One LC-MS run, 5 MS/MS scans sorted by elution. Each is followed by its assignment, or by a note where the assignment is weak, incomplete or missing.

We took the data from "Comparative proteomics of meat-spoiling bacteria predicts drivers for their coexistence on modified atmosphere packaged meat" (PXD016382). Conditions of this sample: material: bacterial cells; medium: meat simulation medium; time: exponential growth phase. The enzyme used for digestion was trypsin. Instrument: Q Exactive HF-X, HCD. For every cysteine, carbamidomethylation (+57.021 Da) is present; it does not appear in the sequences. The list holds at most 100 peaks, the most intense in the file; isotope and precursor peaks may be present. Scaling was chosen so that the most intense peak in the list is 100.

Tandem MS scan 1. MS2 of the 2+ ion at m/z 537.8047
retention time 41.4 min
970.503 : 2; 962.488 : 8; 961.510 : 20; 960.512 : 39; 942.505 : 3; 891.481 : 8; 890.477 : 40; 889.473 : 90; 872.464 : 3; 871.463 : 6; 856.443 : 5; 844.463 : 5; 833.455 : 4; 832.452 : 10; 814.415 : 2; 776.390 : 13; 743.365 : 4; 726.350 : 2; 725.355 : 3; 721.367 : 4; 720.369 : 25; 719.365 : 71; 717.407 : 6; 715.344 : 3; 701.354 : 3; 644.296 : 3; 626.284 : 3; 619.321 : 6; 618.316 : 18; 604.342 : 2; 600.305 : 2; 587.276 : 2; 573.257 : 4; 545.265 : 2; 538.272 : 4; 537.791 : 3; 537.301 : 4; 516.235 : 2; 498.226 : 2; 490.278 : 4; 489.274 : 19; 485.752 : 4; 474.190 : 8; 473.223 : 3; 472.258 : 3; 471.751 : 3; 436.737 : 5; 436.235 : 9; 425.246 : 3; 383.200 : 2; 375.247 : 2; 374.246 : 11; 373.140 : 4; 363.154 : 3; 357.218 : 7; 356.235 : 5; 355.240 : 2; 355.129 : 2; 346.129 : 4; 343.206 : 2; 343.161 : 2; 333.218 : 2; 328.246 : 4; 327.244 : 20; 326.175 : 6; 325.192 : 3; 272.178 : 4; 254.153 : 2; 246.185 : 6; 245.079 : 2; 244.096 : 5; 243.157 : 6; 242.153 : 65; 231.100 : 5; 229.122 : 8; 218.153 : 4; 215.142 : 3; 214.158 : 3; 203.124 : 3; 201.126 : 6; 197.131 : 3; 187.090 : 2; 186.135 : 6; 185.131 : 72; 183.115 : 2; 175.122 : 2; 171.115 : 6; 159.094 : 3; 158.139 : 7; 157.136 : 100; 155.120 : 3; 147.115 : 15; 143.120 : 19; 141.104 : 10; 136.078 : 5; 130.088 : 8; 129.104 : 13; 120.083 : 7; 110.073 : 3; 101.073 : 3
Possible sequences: {"QLIVSDEAAK at M+1": "outside chance", "LAEAADLATAK at M+1": "outside chance"}
Fragment annotation for the first candidate:
  101.07 a1
  129.10 y1-H2O
  130.09 y1-NH3
  147.12 y1
  201.13 y2-NH3
  214.16 a2
  218.15 y2
  242.15 b2
  243.16 b2 M+1
  327.24 a3
  328.25 a3 M+1
  355.24 b3
  516.24 y5-NH3
  537.30 precursor^2
  701.35 y7-H2O
  719.37 y7
  720.37 y7 M+1
  721.37 y7 M+2
  832.45 y8
  833.46 y8 M+1

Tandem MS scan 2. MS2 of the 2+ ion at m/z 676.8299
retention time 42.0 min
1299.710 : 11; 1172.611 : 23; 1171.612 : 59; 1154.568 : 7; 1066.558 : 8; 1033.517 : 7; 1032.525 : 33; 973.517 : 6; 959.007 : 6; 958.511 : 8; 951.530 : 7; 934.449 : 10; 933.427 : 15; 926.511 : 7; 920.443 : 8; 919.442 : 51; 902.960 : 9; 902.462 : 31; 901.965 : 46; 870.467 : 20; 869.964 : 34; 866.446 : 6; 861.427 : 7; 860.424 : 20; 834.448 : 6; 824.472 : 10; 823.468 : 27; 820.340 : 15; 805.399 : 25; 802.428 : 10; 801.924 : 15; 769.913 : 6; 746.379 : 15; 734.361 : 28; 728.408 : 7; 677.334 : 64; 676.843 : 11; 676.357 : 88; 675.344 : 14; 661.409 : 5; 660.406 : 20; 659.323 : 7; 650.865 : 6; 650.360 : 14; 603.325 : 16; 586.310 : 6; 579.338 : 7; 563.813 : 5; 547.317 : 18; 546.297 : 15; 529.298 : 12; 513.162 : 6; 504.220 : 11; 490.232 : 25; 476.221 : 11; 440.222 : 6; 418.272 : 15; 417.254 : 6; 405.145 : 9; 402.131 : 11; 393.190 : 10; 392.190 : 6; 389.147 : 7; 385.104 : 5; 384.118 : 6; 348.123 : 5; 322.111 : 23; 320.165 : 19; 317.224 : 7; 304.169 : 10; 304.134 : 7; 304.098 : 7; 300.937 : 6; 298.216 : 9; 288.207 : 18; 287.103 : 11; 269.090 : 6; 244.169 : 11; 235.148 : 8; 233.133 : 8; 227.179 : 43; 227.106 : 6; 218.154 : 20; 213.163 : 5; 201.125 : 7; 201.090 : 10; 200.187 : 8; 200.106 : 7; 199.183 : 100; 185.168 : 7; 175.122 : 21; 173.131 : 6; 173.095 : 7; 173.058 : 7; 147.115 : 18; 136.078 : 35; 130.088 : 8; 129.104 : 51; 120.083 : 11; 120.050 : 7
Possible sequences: {"N(+0.98)GNDQYLETVAK": "secure"}
Fragment annotation:
  129.10 y1-H2O
  130.09 y1-NH3
  136.08 Y immonium
  147.12 y1
  173.06 b2
  201.13 y2-NH3
  218.15 y2
  269.09 b3-H2O
  287.10 b3
  317.22 y3
  384.12 b4-H2O
  385.10 b4-NH3
  402.13 b4
  418.27 y4
  513.16 b5-NH3
  547.32 y5
  660.41 y6
  661.41 y6 M+1
  823.47 y7
  824.47 y7 M+1
  951.53 y8
  1066.56 y9

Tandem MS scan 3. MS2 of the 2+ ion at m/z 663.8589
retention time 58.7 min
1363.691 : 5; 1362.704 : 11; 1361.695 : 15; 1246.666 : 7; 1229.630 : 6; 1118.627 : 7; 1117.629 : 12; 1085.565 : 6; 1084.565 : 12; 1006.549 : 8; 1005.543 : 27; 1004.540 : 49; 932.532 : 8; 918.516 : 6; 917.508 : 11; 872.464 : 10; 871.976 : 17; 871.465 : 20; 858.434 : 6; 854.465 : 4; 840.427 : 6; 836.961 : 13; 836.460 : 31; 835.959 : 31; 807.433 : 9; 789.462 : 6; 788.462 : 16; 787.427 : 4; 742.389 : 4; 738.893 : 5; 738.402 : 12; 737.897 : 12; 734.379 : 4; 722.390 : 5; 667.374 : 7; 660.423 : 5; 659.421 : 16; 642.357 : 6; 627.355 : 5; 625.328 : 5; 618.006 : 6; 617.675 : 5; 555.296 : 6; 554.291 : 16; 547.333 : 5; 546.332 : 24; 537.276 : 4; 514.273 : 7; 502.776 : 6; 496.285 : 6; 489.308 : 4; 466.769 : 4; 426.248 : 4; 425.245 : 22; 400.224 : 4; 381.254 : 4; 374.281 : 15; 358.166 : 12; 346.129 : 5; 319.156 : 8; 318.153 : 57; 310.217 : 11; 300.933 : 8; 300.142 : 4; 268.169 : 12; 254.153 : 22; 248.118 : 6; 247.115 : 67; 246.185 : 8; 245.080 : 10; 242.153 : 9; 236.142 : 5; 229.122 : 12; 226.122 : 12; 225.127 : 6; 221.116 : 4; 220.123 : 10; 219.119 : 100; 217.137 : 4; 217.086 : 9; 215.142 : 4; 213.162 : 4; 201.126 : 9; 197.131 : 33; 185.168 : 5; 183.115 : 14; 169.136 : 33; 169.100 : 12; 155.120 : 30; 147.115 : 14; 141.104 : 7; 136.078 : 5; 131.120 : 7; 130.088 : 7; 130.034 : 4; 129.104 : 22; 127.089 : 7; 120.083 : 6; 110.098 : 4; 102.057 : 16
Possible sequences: {"IQPFFGVFENK at M+1": "favoured"}
Fragment annotation:
  102.06 E immonium
  120.08 F immonium
  129.10 y1-H2O
  130.09 y1-NH3
  147.12 y1
  225.13 b2-NH3
  242.15 b2
  537.28 y4
  840.43 y7
  1084.57 y9
  1085.57 y9 M+1

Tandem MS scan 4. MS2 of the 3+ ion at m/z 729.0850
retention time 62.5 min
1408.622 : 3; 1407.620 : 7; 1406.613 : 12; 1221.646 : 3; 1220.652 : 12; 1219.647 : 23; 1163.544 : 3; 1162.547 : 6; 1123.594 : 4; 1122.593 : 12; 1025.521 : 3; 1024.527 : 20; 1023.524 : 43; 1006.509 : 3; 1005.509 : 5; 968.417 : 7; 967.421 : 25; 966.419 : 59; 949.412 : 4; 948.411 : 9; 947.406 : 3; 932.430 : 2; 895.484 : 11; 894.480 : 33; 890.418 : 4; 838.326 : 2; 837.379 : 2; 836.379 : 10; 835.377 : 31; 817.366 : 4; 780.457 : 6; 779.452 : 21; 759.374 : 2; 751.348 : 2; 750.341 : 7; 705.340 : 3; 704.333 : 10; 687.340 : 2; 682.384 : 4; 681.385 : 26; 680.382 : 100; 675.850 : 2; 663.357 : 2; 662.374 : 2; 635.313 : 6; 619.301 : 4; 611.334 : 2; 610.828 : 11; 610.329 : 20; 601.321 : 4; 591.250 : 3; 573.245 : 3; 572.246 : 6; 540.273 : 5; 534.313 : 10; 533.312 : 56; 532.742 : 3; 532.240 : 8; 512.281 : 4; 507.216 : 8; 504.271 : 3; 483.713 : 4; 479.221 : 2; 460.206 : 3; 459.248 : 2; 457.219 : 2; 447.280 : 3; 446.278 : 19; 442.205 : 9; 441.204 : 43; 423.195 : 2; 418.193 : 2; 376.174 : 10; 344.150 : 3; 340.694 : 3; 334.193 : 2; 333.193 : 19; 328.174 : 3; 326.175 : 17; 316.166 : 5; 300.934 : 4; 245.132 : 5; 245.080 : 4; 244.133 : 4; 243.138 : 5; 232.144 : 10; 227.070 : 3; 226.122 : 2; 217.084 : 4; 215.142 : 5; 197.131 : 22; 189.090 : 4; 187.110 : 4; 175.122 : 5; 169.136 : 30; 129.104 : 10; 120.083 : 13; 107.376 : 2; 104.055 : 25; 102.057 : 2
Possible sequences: {"IEADADWVISAIVTVKPEVK at M+2": "outside chance"}
Fragment annotation:
  102.06 E immonium
  129.10 y1-H2O
  215.14 a2
  243.14 b2

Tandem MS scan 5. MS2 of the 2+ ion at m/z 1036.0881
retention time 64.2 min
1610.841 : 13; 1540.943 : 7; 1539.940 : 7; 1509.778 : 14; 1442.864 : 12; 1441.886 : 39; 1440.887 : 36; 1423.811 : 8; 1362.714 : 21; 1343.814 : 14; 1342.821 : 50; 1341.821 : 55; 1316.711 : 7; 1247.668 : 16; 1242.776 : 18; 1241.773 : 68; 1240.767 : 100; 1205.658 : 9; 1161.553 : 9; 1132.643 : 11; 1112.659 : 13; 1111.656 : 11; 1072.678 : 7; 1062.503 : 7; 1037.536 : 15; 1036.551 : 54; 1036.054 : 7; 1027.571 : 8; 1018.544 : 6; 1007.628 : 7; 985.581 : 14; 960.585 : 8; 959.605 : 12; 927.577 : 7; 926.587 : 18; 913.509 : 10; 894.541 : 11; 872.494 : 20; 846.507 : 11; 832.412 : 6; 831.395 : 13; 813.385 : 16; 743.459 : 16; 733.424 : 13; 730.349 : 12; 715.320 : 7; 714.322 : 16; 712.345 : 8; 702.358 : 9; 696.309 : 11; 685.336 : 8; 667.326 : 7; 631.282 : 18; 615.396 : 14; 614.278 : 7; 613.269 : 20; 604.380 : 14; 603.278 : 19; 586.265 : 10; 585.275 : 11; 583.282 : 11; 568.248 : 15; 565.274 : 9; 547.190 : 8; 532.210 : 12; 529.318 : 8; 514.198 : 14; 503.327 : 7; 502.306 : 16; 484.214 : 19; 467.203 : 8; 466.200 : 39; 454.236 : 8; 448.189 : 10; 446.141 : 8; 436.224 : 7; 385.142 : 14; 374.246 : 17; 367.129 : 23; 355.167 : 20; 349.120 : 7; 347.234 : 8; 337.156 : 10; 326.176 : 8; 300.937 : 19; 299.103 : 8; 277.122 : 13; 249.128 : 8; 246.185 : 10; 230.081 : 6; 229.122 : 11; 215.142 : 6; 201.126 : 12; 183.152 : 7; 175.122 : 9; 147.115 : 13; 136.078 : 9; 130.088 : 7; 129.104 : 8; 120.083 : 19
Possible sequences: {"FED(-18.01)GTVVTPALLIETGVISK": "uncertain", "FEDGT(-18.01)VVTPALLIETGVISK": "uncertain"}
Fragment annotation for the first candidate:
  120.08 F immonium
  129.10 y1-H2O
  130.09 y1-NH3
  147.12 y1
  249.13 a2
  277.12 b2
  347.23 y3
  355.17 int. D(-18.01)GTV
  385.14 int. ED(-18.01)GT
  503.33 y5
  514.20 b5-H2O
  532.21 b5
  604.38 y6
  613.27 b6-H2O
  614.28 b6-H2O M+1
  631.28 b6
  702.36 a7
  712.35 b7-H2O
  730.35 b7
  733.42 y7
  813.39 b8-H2O
  831.40 b8
  846.51 y8
  1027.57 precursor-NH3^2
  1072.68 y10
  1240.77 y12
  1241.77 y12 M+1
  1242.78 y12 M+2
  1341.82 y13
  1342.82 y13 M+1
  1343.81 y13 M+2
  1440.89 y14
  1441.89 y14 M+1